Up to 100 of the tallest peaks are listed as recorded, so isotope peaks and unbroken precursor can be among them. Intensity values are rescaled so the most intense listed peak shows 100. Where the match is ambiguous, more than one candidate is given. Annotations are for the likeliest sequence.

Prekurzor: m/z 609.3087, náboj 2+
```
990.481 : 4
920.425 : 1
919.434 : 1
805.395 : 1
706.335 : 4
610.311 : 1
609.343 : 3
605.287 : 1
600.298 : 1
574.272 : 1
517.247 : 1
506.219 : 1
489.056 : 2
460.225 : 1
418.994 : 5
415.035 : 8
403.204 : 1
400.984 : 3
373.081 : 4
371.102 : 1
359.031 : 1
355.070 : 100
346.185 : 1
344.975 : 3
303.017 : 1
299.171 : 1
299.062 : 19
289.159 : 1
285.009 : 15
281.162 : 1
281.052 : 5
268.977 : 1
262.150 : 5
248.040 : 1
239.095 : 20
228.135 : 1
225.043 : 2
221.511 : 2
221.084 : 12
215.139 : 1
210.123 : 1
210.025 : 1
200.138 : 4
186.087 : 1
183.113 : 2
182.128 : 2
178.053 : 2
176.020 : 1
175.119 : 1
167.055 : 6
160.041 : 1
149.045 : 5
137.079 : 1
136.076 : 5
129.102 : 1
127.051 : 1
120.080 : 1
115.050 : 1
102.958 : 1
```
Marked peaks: y2 = 262.15, a2 = 200.14, y9 = 990.48, y6 = 706.34, y8^2 = 460.23, y1 = 175.12, y7^2 = 403.20, b2-18 = 210.12, y4 = 506.22, y7 = 805.40, y5 = 605.29, b2 = 228.14, b3-18 = 281.16, parent-18^2 = 600.30, b3 = 299.17
First choice: QVANVTVEDSR (prob. 90%)
Modifications: none
Calculated monoisotopic mass: 1216.6048 Da
Precursor mass error: -1.6 ppm
Intensity explained: 10%
Cleavages seen: 8 of 10
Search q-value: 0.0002
Measured neutral mass: 1216.603 Da
Order not shown by the fragments: Q1-V2, E8-D9

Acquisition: Protein cleavage by trypsin. Recorded on Orbitrap Fusion. Charge deconvolution was applied to those fragments whose charge was readable.